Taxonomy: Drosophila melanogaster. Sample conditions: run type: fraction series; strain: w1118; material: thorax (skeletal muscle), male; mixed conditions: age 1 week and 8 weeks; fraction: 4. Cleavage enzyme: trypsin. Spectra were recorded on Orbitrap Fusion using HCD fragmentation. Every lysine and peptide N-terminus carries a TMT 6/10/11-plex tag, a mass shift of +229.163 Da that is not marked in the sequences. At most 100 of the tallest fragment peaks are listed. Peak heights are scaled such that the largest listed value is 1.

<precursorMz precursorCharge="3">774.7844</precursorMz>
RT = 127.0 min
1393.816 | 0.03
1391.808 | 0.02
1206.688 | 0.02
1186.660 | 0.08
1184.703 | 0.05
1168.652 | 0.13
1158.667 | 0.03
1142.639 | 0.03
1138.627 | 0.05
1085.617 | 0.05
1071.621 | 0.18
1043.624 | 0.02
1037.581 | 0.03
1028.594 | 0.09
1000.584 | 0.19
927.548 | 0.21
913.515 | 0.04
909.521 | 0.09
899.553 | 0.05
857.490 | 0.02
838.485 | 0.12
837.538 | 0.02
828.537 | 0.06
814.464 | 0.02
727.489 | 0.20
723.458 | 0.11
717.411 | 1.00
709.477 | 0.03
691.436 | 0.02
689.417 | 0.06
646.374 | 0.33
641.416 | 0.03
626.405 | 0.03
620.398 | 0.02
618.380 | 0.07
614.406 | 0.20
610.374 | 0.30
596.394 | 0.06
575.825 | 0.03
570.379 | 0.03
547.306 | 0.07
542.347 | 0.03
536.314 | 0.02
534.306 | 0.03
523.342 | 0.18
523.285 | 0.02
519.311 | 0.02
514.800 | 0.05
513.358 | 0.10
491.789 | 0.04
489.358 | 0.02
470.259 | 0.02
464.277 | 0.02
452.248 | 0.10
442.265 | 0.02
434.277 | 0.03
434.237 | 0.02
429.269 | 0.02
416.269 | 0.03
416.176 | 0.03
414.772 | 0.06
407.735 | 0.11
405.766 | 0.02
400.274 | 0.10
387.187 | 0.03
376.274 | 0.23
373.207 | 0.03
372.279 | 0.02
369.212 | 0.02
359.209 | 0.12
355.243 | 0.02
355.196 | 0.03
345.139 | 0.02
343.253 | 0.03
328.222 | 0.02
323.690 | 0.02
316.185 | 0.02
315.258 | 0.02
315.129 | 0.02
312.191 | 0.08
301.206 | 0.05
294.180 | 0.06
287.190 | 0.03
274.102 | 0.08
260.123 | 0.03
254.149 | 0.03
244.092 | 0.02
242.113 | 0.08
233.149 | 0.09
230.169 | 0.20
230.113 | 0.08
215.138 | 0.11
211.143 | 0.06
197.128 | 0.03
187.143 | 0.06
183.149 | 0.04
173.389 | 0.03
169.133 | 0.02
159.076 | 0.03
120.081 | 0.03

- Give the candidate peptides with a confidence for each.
  AVLTLTGDAITQADISFK
Confidence in the match: confident

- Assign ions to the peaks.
  y1 376.274; y2 523.342; y3 610.374; y4 723.458; y5 838.485; y6 909.521; y7 1037.581; y8 1138.627; b1 301.206; b2 400.274; b3 513.358; b4 614.406; b5 727.489; b6 828.537; b8 1000.584; b9 1071.621; b10 1184.703; b4-H2O 596.394; b5-H2O 709.477; a2 372.279; a9 1043.624; internal GDA 244.092; internal TGD 274.102; internal QAD 315.129; internal TLT 316.185; internal LTL 328.222; internal TGDA 345.139; internal TLTG 373.207; internal LTGD 387.187; internal TQAD 416.176; internal LTLT 429.269; imm. F 120.081; intact tag 230.169

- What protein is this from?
  Protein rogdi (rogdi, Q9VVE2), residues 71 to 88.

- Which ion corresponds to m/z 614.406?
  Assignment for m/z 614.406: b4, i.e. the first 4 residues (AVLT), charge 1+.